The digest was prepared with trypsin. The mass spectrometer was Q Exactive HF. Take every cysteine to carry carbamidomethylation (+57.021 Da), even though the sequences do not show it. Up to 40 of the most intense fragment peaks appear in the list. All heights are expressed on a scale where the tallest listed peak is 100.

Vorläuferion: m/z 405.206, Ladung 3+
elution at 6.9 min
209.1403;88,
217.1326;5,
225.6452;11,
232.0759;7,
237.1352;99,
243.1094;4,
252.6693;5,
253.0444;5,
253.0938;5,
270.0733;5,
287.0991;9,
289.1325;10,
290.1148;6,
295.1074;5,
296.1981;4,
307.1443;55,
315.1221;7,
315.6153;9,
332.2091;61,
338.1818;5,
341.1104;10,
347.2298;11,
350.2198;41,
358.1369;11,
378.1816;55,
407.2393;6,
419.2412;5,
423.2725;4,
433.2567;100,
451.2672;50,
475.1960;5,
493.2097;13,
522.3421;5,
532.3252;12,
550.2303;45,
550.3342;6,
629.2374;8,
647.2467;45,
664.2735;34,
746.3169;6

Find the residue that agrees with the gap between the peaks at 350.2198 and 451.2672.
Spacing 101.0474 -> threonine (T), residue mass 101.0477.

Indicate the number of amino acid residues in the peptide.
Number of residues: 11.

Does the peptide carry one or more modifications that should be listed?
No, there is none to report.

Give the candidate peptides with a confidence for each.
HVITVNGDACK (99%)

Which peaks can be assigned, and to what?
[(209.14, "a2"), (217.13, "b4-H2O^2+"), (232.08, "AC internal"), (237.14, "b2"), (287.10, "NGD internal"), (289.13, "y2-H2O"), (290.11, "y2-NH3"), (307.14, "y2"), (332.21, "b3-H2O"), (350.22, "b3"), (358.14, "NGDA internal"), (378.18, "y3"), (423.27, "a4"), (433.26, "b4-H2O"), (451.27, "b4"), (475.20, "y4-H2O"), (493.21, "y4"), (522.34, "a5"), (532.33, "b5-H2O"), (550.23, "y5"), (550.33, "b5"), (647.25, "y6-NH3"), (664.27, "y6"), (746.32, "y7-NH3")]

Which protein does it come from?
Apolipophorin (Q68YP1), residues 1367 to 1377; the same sequence is also encoded elsewhere (other genes: 1).

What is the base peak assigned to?
For m/z 433.2567, the assignment is b4-H2O: the first 4 residues (HVIT), charge 1+ after loss of water.

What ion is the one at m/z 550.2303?
What appears at m/z 550.2303 is y5, namely the last 5 residues (GDACK), charge 1+.